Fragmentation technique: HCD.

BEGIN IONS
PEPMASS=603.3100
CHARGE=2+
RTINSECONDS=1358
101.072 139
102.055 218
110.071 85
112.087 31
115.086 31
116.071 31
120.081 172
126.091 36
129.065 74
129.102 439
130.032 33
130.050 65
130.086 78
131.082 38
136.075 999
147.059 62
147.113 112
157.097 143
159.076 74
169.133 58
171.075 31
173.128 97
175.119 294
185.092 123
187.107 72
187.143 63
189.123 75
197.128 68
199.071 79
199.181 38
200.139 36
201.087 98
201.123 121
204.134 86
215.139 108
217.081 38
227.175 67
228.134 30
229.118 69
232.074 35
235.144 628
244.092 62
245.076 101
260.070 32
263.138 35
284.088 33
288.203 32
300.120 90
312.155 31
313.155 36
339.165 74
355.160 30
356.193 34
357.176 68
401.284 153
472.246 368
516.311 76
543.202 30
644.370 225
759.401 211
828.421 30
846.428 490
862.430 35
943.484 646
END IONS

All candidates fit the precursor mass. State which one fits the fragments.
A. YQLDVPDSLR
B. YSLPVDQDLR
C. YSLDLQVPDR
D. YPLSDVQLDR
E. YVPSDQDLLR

Option E.

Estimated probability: 0.99
Marked peaks:
136.075 immonium Y
943.484 y8
235.144 a2
846.428 y7
472.246 y8++
175.119 y1
644.370 y5
759.401 y6
401.284 y3
157.097 internal PS-CO
101.072 immonium Q
185.092 internal PS
201.123 internal DL-CO
300.120 internal PSD
516.311 y4
229.118 internal DL
357.176 internal QDL
197.128 internal VP
227.175 internal LL
244.092 internal DQ
169.133 internal VP-CO
199.181 internal LL-CO
263.138 b2
288.203 y2
112.087 immonium R-NH3
828.421 y7-H2O
543.202 internal PSDQD